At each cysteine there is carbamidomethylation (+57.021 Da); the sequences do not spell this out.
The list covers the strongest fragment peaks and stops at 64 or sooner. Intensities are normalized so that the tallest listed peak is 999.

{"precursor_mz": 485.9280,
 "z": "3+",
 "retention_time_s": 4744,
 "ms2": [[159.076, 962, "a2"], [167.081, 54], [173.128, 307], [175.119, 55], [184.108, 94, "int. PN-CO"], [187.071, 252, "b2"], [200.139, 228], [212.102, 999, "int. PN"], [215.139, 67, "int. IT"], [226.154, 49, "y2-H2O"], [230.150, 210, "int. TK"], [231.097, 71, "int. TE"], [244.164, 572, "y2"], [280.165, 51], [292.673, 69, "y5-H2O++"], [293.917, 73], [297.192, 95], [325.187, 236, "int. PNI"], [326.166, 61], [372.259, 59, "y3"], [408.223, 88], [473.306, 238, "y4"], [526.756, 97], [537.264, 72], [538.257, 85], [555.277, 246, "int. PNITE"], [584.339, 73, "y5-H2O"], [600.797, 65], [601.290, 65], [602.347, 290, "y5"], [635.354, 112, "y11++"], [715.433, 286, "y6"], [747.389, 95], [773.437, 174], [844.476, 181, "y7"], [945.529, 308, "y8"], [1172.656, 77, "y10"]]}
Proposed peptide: DAPNITELETKPK 50% or DAPNLTELETKPK 50%
Neutral mass: 1454.762 Da

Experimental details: Digestion protease: trypsin. Analysis was carried out on Q Exactive.